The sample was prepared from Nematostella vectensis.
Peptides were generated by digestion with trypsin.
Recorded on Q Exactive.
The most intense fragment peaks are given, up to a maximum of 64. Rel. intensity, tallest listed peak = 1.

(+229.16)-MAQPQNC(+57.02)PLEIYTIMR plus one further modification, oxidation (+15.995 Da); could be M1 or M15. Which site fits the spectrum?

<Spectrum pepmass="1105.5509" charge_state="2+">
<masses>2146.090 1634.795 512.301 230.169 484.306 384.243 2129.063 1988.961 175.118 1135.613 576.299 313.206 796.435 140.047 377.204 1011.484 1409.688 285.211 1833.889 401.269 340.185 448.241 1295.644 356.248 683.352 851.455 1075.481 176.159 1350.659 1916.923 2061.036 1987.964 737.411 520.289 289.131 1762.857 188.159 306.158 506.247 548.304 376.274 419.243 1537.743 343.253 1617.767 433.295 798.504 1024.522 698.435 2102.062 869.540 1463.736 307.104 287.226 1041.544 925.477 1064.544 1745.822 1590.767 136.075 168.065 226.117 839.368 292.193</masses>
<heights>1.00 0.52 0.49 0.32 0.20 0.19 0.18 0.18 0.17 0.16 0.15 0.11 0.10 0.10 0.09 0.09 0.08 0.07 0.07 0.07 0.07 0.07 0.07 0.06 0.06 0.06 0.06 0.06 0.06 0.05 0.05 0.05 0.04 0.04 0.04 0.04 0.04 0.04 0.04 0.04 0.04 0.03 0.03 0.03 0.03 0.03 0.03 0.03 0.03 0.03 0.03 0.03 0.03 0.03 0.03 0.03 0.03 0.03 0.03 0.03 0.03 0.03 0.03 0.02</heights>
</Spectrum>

On the basis of y6 at 796.435, y9 at 1135.613 and y13 at 1634.795, the site that fits is M1, not M15. The position is M1, as in (+229.16)-M(+15.99)AQPQNC(+57.02)PLEIYTIMR.

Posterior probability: 99%
Fragment assignments:
y13	1634.795
b3-CH4SO	512.301
cleaved tag	230.169
b2-CH4SO	384.243
y1	175.118
y9	1135.613
b3	576.299
y6	796.435
b1	377.204
b7-CH4SO	1011.484
y11	1409.688
y15	1833.889
internal PLE	340.185
b2	448.241
y10	1295.644
y5	683.352
b6-CH4SO	851.455
b7	1075.481
b10-CH4SO	1350.659
b5-CH4SO	737.411
y4	520.289
y2-NH3	289.131
y14	1762.857
y2	306.158
a3	548.304
y3	419.243
y12	1537.743
y13-NH3	1617.767
b11-CH4SO	1463.736
y7	925.477
y14-NH3	1745.822
immonium Y	136.075